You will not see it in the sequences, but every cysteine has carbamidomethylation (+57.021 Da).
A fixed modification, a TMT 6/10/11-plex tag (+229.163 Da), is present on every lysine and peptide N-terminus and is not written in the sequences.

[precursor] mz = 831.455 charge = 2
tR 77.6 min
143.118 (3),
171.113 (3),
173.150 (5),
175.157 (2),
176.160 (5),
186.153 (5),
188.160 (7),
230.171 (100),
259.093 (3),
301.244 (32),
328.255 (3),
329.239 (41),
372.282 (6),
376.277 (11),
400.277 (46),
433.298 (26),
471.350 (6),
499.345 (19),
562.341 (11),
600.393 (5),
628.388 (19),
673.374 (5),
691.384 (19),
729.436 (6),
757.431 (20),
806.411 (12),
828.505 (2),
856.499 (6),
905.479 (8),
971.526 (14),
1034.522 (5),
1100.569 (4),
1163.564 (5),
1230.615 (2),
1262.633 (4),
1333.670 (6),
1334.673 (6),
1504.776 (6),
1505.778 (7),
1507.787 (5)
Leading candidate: VAVEEVDEEGK
Assignment confidence: 0.99
Mods: only the fixed ones; Theoretical neutral mass: 1660.8925 Da; Share of listed intensity explained: 90%; Precursor neutral mass: 1660.895 Da; Residues whose order the peaks leave open: none
What each peak is:
  143.118 internal AV-CO
  171.113 internal AV
  230.171 cleaved tag
  259.093 internal EE
  301.244 a1
  329.239 b1
  372.282 a2
  376.277 y1
  400.277 b2
  433.298 y2
  471.350 a3
  499.345 b3
  562.341 y3
  600.393 a4
  628.388 b4
  673.374 y4-H2O
  691.384 y4
  729.436 a5
  757.431 b5
  806.411 y5
  828.505 a6
  856.499 b6
  905.479 y6
  971.526 b7
  1034.522 y7
  1100.569 b8
  1163.564 y8
  1262.633 y9
  1333.670 y10
  1334.673 y10 isotope

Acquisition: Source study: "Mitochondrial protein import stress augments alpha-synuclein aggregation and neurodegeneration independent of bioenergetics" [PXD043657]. The sample was taken from Mus musculus. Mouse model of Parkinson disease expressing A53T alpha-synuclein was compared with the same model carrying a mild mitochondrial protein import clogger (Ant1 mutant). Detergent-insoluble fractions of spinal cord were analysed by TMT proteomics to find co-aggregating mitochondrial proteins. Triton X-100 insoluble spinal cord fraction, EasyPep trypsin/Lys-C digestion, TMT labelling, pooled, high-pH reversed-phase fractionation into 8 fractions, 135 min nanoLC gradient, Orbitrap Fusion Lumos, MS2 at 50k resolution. Sample details: material: spinal cord, Triton X-100 insoluble fraction; extract: 0.5% Triton X-100 insoluble fraction. Digested with trypsin. Instrument | Orbitrap Fusion Lumos.